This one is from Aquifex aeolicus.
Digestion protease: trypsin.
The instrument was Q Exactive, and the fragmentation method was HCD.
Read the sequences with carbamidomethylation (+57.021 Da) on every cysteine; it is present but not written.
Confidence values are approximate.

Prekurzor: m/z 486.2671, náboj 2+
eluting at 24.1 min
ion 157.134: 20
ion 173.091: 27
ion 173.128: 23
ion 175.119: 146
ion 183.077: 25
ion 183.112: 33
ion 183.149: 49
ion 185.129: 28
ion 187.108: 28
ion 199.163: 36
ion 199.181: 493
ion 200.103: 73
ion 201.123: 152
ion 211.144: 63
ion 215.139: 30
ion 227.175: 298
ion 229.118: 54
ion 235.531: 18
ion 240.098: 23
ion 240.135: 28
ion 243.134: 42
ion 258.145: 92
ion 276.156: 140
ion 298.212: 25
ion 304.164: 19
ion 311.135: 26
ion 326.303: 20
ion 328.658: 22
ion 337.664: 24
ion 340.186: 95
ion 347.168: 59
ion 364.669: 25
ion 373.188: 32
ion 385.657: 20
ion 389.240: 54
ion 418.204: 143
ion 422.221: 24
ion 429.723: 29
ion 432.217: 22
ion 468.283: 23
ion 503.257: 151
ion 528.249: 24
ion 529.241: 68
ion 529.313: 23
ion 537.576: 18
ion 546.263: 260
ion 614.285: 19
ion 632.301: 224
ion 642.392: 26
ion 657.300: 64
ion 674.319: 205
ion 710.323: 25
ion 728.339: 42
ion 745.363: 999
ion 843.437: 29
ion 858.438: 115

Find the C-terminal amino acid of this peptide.
R, that is, arginine.

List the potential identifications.
LLAQQAGDR
ID confidence: 99%

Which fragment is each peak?
y1+ 175.119 | y3+ 347.168 | y4+ 418.204 | y5+ 546.263 | y6+ 674.319 | y6++ 337.664 | y7+ 745.363 | y7++ 373.188 | y8+ 858.438 | y8++ 429.723 | b2+ 227.175 | b3+ 298.212 | y5-H2O+ 528.249 | y5-NH3+ 529.241 | y6-NH3+ 657.300 | y6-H2O++ 328.658 | y7-NH3+ 728.339 | y7-NH3++ 364.669 | a2+ 199.181 | int LA-CO 157.134 | int LA 185.129 | int AQ 200.103